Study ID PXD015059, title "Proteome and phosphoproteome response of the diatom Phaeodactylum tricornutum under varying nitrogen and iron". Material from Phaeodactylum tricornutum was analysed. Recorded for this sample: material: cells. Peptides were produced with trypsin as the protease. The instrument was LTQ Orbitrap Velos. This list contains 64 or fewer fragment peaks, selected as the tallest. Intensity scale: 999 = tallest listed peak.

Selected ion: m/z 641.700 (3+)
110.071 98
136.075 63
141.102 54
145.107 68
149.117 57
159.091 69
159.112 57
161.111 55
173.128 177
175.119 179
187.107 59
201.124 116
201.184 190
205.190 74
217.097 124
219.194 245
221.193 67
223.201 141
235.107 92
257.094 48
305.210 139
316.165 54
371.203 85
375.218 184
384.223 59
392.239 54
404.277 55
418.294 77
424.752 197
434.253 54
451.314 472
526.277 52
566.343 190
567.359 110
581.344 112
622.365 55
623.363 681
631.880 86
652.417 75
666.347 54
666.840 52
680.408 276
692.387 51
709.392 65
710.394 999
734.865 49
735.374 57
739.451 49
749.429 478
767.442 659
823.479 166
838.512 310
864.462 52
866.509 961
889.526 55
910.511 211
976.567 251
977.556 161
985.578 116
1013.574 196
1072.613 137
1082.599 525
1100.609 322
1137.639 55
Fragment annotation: 451.314 is y1 +K[+304.2054] | 566.343 is y2 +D | 623.363 is y3 +G | 710.394 is y4 +S | 823.479 is y5 +L | 910.511 is y6 +S | 371.203 is b3 +[+42.0106]-TAR | 581.344 is b5 +PL | 680.408 is b6 +V | 767.442 is b7 +S | 384.223 is b7^2+ | 866.509 is b8 +V | 1013.574 is b9 +F | 1100.609 is b10 +S | 692.387 is y4-H2O | 749.429 is b7-H2O | 375.218 is b7-H2O^2+ | 424.752 is b8-H2O^2+ | 1082.599 is b10-H2O | 187.107 is a2 | 838.512 is a8 | 985.578 is a9 | 1072.613 is a10 | 173.128 is internal SL-CO | 201.124 is internal SL | 217.097 is internal FS-H2O | 235.107 is internal FS | 305.210 is tag ion
Suggested sequence: [+42.0106]-TARPLVSVFSLSGDK[+304.2054] (confidence 99%)
Formula: C79[13C]7H143N22[15N]O26 | Monoisotopic mass: 1922.0780 Da | Matched intensity: 73% | Bond coverage: 11 of 14 | Protein match: Large ribosomal subunit protein uL4 C-terminal domain-containing protein (PHATRDRAFT_bd977, B7S3I7) | Location: 2-16 | Order not fixed by the main ion series: T1-R3, P4-L5